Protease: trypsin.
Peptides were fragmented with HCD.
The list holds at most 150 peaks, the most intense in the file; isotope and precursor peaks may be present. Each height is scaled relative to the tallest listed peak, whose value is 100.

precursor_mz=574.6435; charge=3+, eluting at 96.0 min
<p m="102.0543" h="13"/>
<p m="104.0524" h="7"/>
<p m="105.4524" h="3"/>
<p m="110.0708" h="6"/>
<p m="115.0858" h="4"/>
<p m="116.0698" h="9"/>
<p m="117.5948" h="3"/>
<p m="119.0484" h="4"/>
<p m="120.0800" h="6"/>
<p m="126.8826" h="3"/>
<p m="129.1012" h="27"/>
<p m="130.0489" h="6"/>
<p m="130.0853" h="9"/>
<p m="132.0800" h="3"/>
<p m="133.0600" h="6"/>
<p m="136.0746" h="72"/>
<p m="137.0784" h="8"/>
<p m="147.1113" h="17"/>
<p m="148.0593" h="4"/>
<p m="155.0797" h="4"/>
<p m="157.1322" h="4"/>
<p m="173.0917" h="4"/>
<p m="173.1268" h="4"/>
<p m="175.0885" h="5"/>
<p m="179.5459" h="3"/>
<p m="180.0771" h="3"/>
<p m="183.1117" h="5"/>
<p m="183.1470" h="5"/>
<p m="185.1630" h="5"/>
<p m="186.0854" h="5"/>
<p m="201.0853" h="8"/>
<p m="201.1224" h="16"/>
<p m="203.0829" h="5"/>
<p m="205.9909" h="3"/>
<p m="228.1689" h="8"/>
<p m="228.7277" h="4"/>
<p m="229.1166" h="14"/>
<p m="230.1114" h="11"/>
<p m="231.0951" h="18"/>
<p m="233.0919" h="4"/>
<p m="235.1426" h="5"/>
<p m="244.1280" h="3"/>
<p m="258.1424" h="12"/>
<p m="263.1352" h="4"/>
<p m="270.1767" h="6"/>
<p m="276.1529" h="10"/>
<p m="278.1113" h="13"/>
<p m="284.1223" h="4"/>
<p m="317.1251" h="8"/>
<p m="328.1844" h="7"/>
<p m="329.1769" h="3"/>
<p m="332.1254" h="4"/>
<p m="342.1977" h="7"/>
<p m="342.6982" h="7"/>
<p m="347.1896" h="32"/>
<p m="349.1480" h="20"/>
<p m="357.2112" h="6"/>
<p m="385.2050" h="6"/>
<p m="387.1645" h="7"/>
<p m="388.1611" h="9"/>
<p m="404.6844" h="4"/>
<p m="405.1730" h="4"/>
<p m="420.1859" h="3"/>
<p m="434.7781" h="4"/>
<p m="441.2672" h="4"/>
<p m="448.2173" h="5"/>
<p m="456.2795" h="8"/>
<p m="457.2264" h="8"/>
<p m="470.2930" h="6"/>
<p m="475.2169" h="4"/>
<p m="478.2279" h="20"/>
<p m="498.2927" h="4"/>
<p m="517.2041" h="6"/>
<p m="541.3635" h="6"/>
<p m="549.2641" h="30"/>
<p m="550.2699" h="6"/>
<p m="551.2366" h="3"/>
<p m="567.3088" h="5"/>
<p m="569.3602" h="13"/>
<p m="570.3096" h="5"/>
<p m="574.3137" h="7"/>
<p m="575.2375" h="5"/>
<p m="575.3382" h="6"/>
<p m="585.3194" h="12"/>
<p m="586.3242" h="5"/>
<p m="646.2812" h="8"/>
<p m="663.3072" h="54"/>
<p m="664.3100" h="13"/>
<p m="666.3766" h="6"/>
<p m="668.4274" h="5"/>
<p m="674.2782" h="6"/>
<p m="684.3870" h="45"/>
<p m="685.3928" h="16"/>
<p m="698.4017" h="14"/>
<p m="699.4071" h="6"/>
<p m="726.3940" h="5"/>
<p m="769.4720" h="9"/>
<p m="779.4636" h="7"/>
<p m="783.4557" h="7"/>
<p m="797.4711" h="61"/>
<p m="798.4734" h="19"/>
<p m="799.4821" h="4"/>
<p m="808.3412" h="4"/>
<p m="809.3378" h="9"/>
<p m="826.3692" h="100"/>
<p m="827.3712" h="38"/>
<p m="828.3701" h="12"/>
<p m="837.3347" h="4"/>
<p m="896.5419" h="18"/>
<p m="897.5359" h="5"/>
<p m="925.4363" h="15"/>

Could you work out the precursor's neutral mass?
1720.909 Da = 3 × (m/z − 1.00728).

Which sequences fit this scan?
VKEVLDLVYNAMAEK
Posterior probability: 99%

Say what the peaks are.
102.0543 (immonium E), 104.0524 (immonium M), 129.1012 (y1-H2O), 130.0853 (y1-NH3), 136.0746 (immonium Y), 137.0784 (immonium Y isotope), 147.1113 (y1), 173.0917 (int. AE-CO), 175.0885 (int. AM-CO), 186.0854 (int. NA), 201.0853 (int. AE), 201.1224 (int. EV-CO), 203.0829 (int. AM), 228.1689 (b2), 229.1166 (int. EV), 235.1426 (int. VY-CO), 258.1424 (y2-H2O), 263.1352 (int. VY), 276.1529 (y2), 278.1113 (int. YN), 317.1251 (int. NAM), 328.1844 (int. VLD), 329.1769 (y3-H2O), 332.1254 (int. MAE), 342.1977 (int. EVL), 342.6982 (b6++), 347.1896 (y3), 349.1480 (int. YNA), 357.2112 (b3), 388.1611 (int. NAMA), 404.6844 (y7-H2O++), 405.1730 (y7-NH3++), 441.2672 (int. VLDL), 448.2173 (int. VYNA), 456.2795 (b4), 457.2264 (int. EVLD), 470.2930 (int. KEVL), 478.2279 (y4), 541.3635 (a5), 549.2641 (y5), 550.2699 (y5 isotope), 569.3602 (b5), 646.2812 (y6-NH3), 663.3072 (y6), 664.3100 (y6 isotope), 666.3766 (b6-H2O), 684.3870 (b6), 685.3928 (b6 isotope), 769.4720 (a7), 779.4636 (b7-H2O), 797.4711 (b7), 798.4734 (b7 isotope), 799.4821 (b7 2nd isotope), 809.3378 (y7-NH3), 826.3692 (y7), 827.3712 (y7 isotope), 828.3701 (y7 2nd isotope), 896.5419 (b8), 925.4363 (y8)

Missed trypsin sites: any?
Yes: after K2 (1 in all).